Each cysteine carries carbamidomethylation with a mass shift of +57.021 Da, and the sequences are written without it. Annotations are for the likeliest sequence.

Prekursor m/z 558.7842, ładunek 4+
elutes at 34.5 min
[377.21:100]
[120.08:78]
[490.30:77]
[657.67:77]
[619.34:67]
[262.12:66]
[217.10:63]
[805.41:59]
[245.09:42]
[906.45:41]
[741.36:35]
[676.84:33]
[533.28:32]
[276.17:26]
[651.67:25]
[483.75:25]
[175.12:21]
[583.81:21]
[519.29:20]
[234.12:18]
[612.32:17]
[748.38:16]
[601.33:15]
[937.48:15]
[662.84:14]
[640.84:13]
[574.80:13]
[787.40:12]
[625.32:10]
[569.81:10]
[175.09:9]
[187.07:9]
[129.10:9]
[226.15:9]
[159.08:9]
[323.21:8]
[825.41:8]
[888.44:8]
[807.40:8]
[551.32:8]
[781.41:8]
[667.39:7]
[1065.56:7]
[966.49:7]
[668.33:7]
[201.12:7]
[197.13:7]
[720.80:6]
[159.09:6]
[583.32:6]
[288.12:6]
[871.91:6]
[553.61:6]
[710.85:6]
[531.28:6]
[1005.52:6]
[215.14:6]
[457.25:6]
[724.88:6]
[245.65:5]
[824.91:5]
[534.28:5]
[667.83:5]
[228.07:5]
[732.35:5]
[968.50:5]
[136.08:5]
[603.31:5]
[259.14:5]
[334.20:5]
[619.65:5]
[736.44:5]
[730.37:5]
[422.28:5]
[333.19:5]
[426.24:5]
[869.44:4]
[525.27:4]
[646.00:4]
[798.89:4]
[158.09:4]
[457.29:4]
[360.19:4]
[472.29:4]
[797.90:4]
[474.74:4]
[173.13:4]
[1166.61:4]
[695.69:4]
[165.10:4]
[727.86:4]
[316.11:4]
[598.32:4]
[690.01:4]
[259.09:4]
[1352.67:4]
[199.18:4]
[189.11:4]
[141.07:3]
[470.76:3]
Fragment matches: {"175.12": "y1+", "276.17": "y2+", "377.21": "y3+", "189.11": "y3++", "490.30": "y4+", "245.65": "y4++", "619.34": "y5+", "748.38": "y6+", "805.41": "y7+", "906.45": "y8+", "1005.52": "y9+", "710.85": "y13++", "824.91": "y15++", "937.48": "y17++", "625.32": "y17+++", "657.67": "y18+++", "695.69": "y19+++", "262.12": "b2+", "333.19": "b9+++", "807.40": "b15++", "871.91": "b16++", "158.09": "y1-NH3+", "259.14": "y2-NH3+", "360.19": "y3-NH3+", "472.29": "y4-H2O+", "601.33": "y5-H2O+", "730.37": "y6-H2O+", "787.40": "y7-H2O+", "888.44": "y8-H2O+", "245.09": "b2-NH3+", "798.89": "b15-NH3++", "234.12": "a2+", "141.07": "int(TG-H2O)", "159.08": "int(TG)", "173.13": "int(VT-CO)", "187.07": "int(EG)", "197.13": "int(LT-H2O)", "201.12": "int(VT)", "215.14": "int(LT)", "226.15": "int(PK)", "259.09": "int(EE)", "288.12": "int(TGE)", "316.11": "int(GEE)", "323.21": "int(PPK)", "422.28": "int(PPKV)", "551.32": "int(PPKVE)", "120.08": "imm(F)", "825.41": "y15++ isotope"}
Best candidate: FNPPKVEGKDDVTGEELTTR (prob. 99%)
PTMs: none
Molecular formula: C96H154N26O35
Theoretical neutral mass: 2231.1070 Da
Matched intensity: 64%
Organism: Escherichia coli
Residues the ladder does not order: P4-K5, V6-E7, G8-K9

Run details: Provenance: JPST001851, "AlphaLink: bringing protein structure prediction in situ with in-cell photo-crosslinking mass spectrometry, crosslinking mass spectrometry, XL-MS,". This sample is of Escherichia coli origin. Escherichia coli K12 cells were grown with the photo-reactive amino acid photo-leucine and UV crosslinked in vivo; the membrane fraction was digested and crosslinked peptides enriched by strong cation exchange and size-exclusion chromatography. The crosslinks serve as distance restraints for AlphaLink, a modified AlphaFold2 that integrates experimental contacts into structure prediction. Recorded for this sample: run type: fraction series; strain: K12; material: cells; treatment: photo-leucine labelling and in-cell UV crosslinking; dose: 0.75 mM photo-leucine; time: 22 h growth; medium: M9 minimal medium with 0.2% glucose; extract: membrane fraction, crosslinked peptides enriched by SCX and SEC; fraction: SCX20_SEC10. The digesting enzyme was trypsin. Recorded on Orbitrap Fusion Lumos.